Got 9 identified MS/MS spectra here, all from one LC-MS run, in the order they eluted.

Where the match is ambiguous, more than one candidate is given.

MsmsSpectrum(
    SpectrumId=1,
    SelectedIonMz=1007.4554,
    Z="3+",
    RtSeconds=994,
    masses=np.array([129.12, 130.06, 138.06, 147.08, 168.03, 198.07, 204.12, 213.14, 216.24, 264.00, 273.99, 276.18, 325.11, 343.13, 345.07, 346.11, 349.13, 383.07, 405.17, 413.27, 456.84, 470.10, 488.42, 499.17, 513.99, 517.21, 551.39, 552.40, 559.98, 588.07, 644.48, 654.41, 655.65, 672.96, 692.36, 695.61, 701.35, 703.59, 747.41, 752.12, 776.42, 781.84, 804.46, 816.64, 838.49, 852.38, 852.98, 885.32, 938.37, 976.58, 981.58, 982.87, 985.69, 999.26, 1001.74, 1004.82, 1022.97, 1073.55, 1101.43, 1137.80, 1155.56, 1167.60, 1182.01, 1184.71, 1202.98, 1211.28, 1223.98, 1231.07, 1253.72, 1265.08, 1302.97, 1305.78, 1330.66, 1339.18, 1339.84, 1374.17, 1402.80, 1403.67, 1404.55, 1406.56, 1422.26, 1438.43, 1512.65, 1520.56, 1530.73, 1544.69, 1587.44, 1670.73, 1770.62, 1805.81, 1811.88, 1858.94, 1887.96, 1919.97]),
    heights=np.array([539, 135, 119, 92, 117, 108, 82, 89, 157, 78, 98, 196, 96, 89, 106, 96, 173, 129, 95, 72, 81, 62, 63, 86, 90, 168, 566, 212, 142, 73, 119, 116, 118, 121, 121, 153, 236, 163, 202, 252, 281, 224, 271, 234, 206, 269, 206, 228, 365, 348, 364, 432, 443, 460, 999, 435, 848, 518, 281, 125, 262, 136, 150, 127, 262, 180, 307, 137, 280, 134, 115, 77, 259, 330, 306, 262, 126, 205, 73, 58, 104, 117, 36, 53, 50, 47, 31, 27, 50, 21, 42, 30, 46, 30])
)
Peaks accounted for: [(129.12, "y1-H2O"), (147.08, "y1"), (198.07, "b2-H2O"), (216.24, "b2"), (276.18, "y2"), (345.07, "b3"), (405.17, "y3"), (499.17, "b5-H2O"), (517.21, "b5"), (551.39, "y10++"), (692.36, "y14-H2O++"), (701.35, "y14++"), (703.59, "b13++"), (747.41, "b7"), (752.12, "y15++"), (852.38, "y17++"), (1001.74, "parent-H2O+++"), (1022.97, "y20++"), (1101.43, "y10"), (1137.80, "y22++"), (1330.66, "y13"), (1919.97, "b19")]
Top hit: SKEGDTEETPEDSLTAGGDTGGREPVEEK
Estimated confidence: high

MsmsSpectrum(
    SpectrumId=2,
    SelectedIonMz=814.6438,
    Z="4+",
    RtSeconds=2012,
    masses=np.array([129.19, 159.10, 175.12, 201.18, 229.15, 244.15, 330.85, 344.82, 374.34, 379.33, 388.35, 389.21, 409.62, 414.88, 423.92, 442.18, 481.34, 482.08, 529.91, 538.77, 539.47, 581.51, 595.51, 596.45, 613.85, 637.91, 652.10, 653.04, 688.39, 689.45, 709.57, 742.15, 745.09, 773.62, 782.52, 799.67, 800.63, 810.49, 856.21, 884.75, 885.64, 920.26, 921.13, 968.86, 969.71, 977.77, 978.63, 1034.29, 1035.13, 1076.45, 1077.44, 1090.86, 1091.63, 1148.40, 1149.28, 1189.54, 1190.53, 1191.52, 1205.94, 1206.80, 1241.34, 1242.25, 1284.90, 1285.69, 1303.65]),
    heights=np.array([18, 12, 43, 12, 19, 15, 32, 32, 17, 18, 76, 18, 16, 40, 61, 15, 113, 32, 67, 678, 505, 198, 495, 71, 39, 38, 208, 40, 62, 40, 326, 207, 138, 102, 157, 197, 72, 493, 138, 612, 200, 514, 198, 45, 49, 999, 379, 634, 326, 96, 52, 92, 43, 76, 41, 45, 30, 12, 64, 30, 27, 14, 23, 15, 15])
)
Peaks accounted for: [(344.82, "b6++"), (481.34, "b9++"), (538.77, "b10++"), (595.51, "b11++"), (652.10, "b12++ or y16+++"), (688.39, "b6"), (709.57, "b13++"), (742.15, "y11++"), (745.09, "b14++"), (773.62, "b15++"), (799.67, "y12++"), (810.49, "parent-H2O++++"), (856.21, "y13++"), (884.75, "y14++"), (920.26, "y15++"), (977.77, "y16++"), (1034.29, "y17++"), (1076.45, "b10"), (1077.44, "b10 13C"), (1090.86, "y18++"), (1189.54, "b11"), (1190.53, "b11 13C"), (1241.34, "y21++"), (1284.90, "y22++")]
Top hit: SSGRYHSADDILDAGLDQQQRPQYIHER
Estimated confidence: high

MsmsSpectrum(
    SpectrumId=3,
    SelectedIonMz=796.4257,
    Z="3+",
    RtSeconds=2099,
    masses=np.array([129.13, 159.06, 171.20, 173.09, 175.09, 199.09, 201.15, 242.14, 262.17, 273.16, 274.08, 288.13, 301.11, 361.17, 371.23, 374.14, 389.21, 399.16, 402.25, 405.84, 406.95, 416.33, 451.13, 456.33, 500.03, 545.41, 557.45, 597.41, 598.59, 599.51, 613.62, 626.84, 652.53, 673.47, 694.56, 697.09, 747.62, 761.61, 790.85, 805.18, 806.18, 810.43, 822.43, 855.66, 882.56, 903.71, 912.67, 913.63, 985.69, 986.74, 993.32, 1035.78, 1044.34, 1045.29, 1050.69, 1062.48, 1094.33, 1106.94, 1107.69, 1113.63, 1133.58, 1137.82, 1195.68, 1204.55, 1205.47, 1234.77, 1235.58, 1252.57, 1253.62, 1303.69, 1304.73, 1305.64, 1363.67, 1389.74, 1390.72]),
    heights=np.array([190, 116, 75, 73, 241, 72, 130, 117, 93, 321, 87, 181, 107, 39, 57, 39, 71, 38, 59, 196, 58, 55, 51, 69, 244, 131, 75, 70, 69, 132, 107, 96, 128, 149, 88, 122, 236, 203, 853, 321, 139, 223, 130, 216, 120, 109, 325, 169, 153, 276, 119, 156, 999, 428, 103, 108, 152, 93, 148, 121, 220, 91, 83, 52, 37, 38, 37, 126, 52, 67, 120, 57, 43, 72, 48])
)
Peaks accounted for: [(159.06, "imm. W"), (175.09, "y1"), (273.16, "a2"), (301.11, "b2"), (399.16, "y3-NH3"), (405.84, "y6++"), (416.33, "y3"), (451.13, "b7++"), (456.33, "y7++"), (500.03, "y8++"), (545.41, "y4"), (557.45, "y9++"), (673.47, "y5"), (790.85, "parent-H2O+++"), (810.43, "y6"), (986.74, "b16++ or y16-H2O++"), (1044.34, "y17++"), (1106.94, "b18++"), (1113.63, "y9"), (1389.74, "b11"), (1390.72, "b11 13C")]
Top hit: NWPSRPYLFLDSTHKELKR
Estimated confidence: high

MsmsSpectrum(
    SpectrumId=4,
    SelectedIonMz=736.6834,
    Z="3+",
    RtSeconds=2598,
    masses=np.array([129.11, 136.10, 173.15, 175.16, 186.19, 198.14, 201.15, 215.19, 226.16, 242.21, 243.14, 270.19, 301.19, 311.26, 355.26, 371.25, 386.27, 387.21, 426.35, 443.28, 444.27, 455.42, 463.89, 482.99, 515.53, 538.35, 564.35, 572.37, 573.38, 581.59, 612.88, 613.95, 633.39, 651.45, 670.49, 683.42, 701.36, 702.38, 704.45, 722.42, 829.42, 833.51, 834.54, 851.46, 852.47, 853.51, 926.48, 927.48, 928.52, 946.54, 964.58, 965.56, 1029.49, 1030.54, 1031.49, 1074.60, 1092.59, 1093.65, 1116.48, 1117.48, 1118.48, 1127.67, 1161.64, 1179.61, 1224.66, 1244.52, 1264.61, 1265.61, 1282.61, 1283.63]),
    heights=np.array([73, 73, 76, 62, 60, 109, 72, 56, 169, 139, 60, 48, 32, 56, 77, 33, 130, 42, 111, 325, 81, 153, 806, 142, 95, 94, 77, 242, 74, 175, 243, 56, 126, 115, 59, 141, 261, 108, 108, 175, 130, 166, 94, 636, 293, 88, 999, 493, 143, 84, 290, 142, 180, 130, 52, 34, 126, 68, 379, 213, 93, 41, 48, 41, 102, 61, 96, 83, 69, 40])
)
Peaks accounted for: [(175.16, "y1"), (226.16, "b4++ or b2-NH3"), (386.27, "y4"), (387.21, "y4 13C"), (426.35, "b8++"), (443.28, "y5"), (444.27, "y5 13C"), (463.89, "y9++"), (482.99, "b9++"), (515.53, "y10++"), (572.37, "y6"), (573.38, "y6 13C"), (651.45, "b6"), (670.49, "y13-H2O++"), (683.42, "y7-H2O"), (701.36, "y7"), (702.38, "y7 13C"), (704.45, "b7-H2O"), (722.42, "b7"), (829.42, "y8"), (833.51, "b8-H2O"), (834.54, "b8-H2O 13C"), (851.46, "b8"), (852.47, "b8 13C"), (926.48, "y9"), (927.48, "y9 13C"), (946.54, "b9-H2O"), (964.58, "b9"), (965.56, "b9 13C"), (1029.49, "y10"), (1030.54, "y10 13C"), (1074.60, "b10-H2O"), (1092.59, "b10"), (1093.65, "b10 13C"), (1116.48, "y11"), (1117.48, "y11 13C"), (1161.64, "b11-H2O"), (1179.61, "b11"), (1244.52, "y12"), (1264.61, "b12-H2O"), (1265.61, "b12-H2O 13C"), (1282.61, "b12"), (1283.63, "b12 13C")]
Top hit: ELAHSLAELQSCPQEEGPGGR
Estimated confidence: high

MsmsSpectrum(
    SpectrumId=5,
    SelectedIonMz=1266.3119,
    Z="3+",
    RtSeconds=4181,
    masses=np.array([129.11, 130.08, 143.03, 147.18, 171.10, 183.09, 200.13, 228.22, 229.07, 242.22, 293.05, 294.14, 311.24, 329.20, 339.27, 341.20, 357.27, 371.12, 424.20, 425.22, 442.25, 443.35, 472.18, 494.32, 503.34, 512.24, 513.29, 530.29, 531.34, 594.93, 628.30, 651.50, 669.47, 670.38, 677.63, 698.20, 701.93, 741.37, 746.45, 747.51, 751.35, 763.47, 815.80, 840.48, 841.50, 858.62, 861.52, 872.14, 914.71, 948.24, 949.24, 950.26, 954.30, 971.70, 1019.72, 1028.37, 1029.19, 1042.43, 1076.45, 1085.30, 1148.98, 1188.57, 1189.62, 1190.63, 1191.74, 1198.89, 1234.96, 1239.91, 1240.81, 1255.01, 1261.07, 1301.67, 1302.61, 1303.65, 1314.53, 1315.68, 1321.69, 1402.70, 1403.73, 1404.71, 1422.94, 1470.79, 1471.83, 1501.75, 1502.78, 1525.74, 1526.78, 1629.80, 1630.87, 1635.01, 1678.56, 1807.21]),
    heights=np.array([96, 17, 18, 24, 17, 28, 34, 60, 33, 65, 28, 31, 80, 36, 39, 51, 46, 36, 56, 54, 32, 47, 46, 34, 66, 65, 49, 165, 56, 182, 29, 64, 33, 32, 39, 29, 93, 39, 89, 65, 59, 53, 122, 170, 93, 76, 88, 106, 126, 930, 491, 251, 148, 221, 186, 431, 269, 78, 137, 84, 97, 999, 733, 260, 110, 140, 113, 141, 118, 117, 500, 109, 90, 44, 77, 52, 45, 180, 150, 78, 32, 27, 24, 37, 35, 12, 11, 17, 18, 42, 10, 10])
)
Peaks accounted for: [(129.11, "y1-H2O"), (147.18, "y1"), (242.22, "b2"), (329.20, "y3-H2O"), (339.27, "b3-NH3"), (371.12, "b7++"), (443.35, "b4"), (503.34, "y4"), (512.24, "b5-H2O"), (530.29, "b5"), (531.34, "b5 13C"), (594.93, "y10++"), (701.93, "y12++"), (741.37, "b7"), (746.45, "y6"), (751.35, "y13++"), (840.48, "b8"), (841.50, "b8 13C"), (861.52, "y7"), (872.14, "y15++"), (914.71, "b18++"), (948.24, "y26+++"), (971.70, "b19++"), (1019.72, "y28+++ or b20-NH3++"), (1028.37, "b20++"), (1148.98, "b22++"), (1188.57, "y10"), (1189.62, "y10 13C"), (1239.91, "b24-H2O++"), (1301.67, "y11"), (1302.61, "y11 13C"), (1402.70, "y12"), (1403.73, "y12 13C"), (1470.79, "b15"), (1471.83, "b15 13C"), (1501.75, "y13"), (1502.78, "y13 13C"), (1629.80, "y14"), (1630.87, "y14 13C")]
Top hit: KINSSPNVNTTASGVEDLNIIQVTIPDDDNERLSK
Estimated confidence: high

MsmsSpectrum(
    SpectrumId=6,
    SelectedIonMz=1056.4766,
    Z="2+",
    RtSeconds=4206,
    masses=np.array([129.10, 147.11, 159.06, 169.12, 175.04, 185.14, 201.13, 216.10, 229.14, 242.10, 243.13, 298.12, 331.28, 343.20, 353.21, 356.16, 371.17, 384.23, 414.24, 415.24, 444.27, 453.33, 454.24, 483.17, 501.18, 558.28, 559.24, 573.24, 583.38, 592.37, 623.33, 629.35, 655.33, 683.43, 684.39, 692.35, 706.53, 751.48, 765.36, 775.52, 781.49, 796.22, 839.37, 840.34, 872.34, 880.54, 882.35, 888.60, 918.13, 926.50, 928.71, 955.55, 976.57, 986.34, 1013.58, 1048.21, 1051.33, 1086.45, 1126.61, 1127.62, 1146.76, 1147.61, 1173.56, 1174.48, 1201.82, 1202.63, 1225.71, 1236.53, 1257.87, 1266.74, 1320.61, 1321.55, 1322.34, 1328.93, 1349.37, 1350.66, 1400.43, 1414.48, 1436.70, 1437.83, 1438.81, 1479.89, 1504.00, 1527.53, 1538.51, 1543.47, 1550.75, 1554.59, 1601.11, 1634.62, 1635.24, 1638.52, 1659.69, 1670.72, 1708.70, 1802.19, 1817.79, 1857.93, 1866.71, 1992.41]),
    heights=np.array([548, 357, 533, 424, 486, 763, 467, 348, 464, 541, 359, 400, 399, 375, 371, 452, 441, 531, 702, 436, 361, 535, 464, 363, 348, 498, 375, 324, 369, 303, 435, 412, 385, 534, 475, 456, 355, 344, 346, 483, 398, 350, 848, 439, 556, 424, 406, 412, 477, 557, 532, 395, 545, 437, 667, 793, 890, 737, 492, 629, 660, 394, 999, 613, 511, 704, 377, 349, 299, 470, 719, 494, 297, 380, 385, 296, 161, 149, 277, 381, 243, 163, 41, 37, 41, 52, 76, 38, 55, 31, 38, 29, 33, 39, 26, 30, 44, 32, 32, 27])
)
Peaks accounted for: [(185.14, "b2"), (243.13, "y2"), (343.20, "b4"), (501.18, "y4"), (558.28, "b6"), (629.35, "y5"), (839.37, "y7"), (840.34, "y7 13C"), (926.50, "y8"), (1086.45, "y10"), (1173.56, "y11"), (1174.48, "y11 13C"), (1320.61, "y12"), (1321.55, "y12 13C"), (1554.59, "y14")]
Top hit: ALASNTSFFSGCSPIQEESH
Estimated confidence: fairly high

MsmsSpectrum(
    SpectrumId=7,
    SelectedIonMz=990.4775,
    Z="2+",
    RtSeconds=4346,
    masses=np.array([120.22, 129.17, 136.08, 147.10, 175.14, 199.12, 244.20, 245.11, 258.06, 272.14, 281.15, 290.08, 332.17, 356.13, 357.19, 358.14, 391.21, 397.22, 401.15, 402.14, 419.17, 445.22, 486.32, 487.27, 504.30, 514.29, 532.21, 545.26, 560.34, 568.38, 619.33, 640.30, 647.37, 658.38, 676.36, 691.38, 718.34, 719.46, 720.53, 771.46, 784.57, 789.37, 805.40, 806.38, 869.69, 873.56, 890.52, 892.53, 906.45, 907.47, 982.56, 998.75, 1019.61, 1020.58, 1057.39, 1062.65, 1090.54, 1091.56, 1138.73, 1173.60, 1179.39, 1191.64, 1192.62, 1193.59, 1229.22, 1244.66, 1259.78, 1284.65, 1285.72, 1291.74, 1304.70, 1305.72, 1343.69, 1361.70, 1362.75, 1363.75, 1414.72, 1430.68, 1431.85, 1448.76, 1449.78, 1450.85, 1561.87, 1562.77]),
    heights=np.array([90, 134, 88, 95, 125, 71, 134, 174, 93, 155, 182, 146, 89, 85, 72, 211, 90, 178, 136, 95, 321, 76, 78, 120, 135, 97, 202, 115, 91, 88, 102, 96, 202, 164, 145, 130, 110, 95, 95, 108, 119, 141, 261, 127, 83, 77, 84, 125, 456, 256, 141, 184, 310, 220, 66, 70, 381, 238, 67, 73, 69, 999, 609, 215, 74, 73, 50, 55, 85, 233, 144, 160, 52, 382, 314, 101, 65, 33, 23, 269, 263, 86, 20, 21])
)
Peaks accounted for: [(129.17, "y1-H2O"), (136.08, "imm. Y"), (147.10, "y1 or a2"), (175.14, "b2"), (272.14, "b3-H2O"), (290.08, "b3"), (391.21, "a4"), (397.22, "y3"), (401.15, "b4-H2O"), (419.17, "b4"), (504.30, "a5"), (514.29, "b5-H2O"), (532.21, "b5"), (560.34, "y4"), (619.33, "b6"), (647.37, "y5"), (658.38, "b7-H2O"), (676.36, "b7"), (718.34, "y6"), (771.46, "b8-H2O"), (789.37, "b8"), (805.40, "y7"), (806.38, "y7 13C"), (890.52, "b9"), (906.45, "y8"), (907.47, "y8 13C"), (1019.61, "y9"), (1020.58, "y9 13C"), (1090.54, "y10"), (1091.56, "y10 13C"), (1173.60, "y11-H2O"), (1191.64, "y11"), (1192.62, "y11 13C"), (1244.66, "b13-H2O"), (1304.70, "y12"), (1305.72, "a14"), (1343.69, "y13-H2O"), (1361.70, "y13"), (1362.75, "y13 13C"), (1430.68, "y14-H2O"), (1431.85, "y14-H2O 13C"), (1448.76, "y14"), (1449.78, "y14 13C"), (1561.87, "y15"), (1562.77, "y15 13C")]
Top hit: SSDELSGITALTSASYSYK
Estimated confidence: high

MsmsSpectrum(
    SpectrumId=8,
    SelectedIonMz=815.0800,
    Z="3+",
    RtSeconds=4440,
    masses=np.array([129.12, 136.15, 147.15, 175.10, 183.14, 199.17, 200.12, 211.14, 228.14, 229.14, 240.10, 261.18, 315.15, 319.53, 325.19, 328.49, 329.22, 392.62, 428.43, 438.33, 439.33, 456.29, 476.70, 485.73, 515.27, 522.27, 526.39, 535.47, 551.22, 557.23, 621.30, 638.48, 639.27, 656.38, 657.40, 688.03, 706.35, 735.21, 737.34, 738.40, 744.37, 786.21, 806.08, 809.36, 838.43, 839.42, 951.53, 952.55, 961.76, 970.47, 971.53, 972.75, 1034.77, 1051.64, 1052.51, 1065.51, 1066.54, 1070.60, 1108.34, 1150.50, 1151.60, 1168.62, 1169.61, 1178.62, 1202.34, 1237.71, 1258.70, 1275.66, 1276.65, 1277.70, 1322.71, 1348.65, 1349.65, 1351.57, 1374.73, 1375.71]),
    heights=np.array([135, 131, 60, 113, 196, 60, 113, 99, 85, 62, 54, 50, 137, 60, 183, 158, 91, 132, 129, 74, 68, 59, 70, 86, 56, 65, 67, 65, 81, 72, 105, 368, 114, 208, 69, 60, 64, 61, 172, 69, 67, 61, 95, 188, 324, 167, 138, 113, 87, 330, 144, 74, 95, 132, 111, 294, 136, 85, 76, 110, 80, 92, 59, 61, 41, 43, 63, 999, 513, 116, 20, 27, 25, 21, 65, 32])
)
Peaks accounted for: [(129.12, "b2++"), (175.10, "y1"), (240.10, "b2-NH3"), (428.43, "b8++"), (438.33, "b4-H2O"), (456.29, "b4"), (485.73, "b9++"), (551.22, "y4"), (557.23, "b5"), (638.48, "y11++"), (656.38, "b6"), (657.40, "b6 13C"), (688.03, "y12++"), (737.34, "y6"), (738.40, "y6 13C"), (809.36, "parent-H2O+++"), (838.43, "y7"), (839.42, "y7 13C"), (951.53, "y8"), (970.47, "b9"), (971.53, "b9 13C"), (1051.64, "b10-H2O"), (1065.51, "y9"), (1066.54, "y9 13C"), (1168.62, "b11"), (1169.61, "b11 13C"), (1178.62, "y10"), (1258.70, "y11-NH3"), (1275.66, "y11"), (1276.65, "y11 13C"), (1374.73, "y12"), (1375.71, "y12 13C")]
Top hit: QQAQTVQADVVPINITGENFDR
Estimated confidence: high

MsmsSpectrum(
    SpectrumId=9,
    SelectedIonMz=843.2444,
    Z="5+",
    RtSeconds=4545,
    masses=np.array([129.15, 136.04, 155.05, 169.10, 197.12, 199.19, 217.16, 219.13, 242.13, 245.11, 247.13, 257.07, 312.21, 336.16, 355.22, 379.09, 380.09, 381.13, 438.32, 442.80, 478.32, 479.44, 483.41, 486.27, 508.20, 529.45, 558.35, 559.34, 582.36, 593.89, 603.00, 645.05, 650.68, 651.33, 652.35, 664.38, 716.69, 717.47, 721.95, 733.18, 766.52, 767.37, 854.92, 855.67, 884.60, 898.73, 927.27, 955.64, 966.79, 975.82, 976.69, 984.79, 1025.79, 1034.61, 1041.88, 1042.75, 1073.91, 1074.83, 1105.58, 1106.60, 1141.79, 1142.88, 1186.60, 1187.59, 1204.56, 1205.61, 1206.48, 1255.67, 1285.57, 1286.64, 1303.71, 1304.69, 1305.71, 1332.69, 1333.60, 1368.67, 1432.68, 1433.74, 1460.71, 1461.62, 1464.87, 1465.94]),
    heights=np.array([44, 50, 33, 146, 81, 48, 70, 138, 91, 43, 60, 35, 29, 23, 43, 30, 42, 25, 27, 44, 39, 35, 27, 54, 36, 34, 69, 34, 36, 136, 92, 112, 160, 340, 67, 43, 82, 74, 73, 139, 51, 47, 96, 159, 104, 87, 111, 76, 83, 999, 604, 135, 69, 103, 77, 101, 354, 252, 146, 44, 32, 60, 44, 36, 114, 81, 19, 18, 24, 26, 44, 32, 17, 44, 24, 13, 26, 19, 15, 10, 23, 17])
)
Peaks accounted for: [(129.15, "y1-H2O"), (136.04, "imm. Y"), (219.13, "a2"), (247.13, "b2"), (442.80, "y8++"), (478.32, "y9++"), (558.35, "y5"), (559.34, "y5 13C"), (603.00, "b10++"), (645.05, "y19-H2O+++ or y19-NH3+++"), (650.68, "y19+++"), (733.18, "y14++"), (766.52, "b13++"), (854.92, "y16++ or y25-H2O+++"), (884.60, "y8"), (898.73, "y17++ or b15++"), (927.27, "y18++"), (955.64, "y9"), (966.79, "y19-H2O++"), (975.82, "y19++"), (984.79, "b17++"), (1073.91, "y21++"), (1186.60, "b10-H2O"), (1204.56, "b10"), (1205.61, "b10 13C"), (1285.57, "b11-H2O"), (1286.64, "b11-NH3"), (1303.71, "b11"), (1304.69, "b11 13C"), (1432.68, "b12"), (1433.74, "b12 13C"), (1464.87, "y14"), (1465.94, "y14 13C")]
Top hit: FVPREEGPYEVEVTYDGVPVPGSPFPLEAVAPTKPSKVK
Estimated confidence: fairly high

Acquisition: Sample: Mus musculus. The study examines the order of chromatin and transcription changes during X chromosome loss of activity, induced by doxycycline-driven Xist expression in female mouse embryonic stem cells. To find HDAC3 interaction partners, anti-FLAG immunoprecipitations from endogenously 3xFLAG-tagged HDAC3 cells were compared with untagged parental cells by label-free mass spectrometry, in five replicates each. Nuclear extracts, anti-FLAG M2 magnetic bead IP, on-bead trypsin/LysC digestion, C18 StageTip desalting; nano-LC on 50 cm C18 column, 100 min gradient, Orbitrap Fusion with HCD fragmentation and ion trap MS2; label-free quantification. Protease for the digest: trypsin. Run on Orbitrap Fusion, fragmented with HCD. Fragment m/z values are accurate only to about 0.5.